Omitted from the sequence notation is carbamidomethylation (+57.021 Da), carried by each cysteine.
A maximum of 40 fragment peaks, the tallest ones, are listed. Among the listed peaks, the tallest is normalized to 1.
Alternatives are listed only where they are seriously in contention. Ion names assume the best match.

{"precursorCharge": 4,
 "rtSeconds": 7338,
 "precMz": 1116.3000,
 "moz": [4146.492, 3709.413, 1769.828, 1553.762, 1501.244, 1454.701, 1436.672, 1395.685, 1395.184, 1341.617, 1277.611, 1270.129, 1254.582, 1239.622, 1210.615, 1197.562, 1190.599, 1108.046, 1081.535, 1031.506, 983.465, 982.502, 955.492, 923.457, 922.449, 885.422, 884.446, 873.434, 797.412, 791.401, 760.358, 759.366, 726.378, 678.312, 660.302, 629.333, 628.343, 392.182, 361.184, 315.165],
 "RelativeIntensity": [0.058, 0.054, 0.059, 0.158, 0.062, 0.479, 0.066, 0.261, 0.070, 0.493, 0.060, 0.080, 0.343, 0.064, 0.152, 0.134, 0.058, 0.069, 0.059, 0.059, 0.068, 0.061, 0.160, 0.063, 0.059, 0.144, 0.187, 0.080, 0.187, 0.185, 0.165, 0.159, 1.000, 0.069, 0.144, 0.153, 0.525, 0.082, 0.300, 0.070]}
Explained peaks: 361.184 y3, 628.343 y6, 791.401 y7, 1197.562 y11, 1254.582 y12, 1341.617 y13, 1454.701 y14, 1553.762 y15, 1277.611 y13-CH4SO, 315.165 int NSI, 392.182 int DLY
Peptide matches:
#1 IHETTYNSIMKCDIDIRKDLYANNVLSGGTTM[Oxidation]YPGIADR (prob. 0.60)
Observed mass: 4461.171 Da

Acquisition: Sample species: Homo sapiens. Conditions of this sample: strain: K562; material: cultured cells; fraction: SCX fraction 2; method: Q Exactive, label-free. Fragmentation type: HCD.